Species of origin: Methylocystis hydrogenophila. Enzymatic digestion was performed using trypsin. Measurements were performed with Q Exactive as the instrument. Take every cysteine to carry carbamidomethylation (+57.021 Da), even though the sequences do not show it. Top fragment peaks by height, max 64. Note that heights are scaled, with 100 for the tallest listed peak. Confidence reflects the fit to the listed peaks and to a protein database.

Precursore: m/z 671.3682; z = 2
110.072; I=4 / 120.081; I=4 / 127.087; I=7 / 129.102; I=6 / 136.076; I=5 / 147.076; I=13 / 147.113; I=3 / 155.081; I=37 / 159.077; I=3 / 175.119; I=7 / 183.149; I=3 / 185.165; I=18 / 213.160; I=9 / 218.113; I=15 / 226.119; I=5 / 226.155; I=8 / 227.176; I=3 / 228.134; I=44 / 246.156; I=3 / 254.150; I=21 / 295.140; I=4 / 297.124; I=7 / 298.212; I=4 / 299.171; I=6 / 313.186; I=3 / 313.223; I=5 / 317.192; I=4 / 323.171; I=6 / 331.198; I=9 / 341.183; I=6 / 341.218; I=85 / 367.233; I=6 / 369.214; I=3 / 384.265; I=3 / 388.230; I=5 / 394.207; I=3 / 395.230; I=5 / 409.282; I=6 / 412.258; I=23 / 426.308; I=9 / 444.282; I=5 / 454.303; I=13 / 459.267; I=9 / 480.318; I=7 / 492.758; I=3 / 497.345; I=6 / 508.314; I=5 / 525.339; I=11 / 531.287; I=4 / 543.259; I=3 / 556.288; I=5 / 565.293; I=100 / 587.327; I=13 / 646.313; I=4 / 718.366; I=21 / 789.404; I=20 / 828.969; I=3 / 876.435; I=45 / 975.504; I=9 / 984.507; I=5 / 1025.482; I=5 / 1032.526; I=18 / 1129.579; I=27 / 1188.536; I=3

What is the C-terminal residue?
R = arginine.

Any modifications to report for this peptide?
No, there is none to report.

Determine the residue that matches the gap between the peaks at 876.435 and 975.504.
The separation is 99.069, consistent with valine (V) at residue mass 99.068.

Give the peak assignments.
127.087: internal PG-CO
155.081: internal PG
159.077: internal SA
175.119: y1
185.165: a2
213.160: b2
246.156: y2
254.150: internal PGV
317.192: y3
341.183: internal PGVS
367.233: b4
388.230: y4
459.267: y5
543.259: internal PGVSAM
556.288: y12-H2O++
565.293: y12++
587.327: y6
718.366: y7
789.404: y8
876.435: y9
975.504: y10
1032.526: y11
1129.579: y12

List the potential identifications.
* VLPGVSAMQAAAAR	fairly confident
* VIPGVSAMQAAAAR	doubtful
The I/L forms fit the peaks equally well.

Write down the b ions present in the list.
b2 and b4.

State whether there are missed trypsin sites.
Zero missed sites.

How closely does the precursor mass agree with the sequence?
We calculate m/z 671.3690, so the error is -1.2 ppm.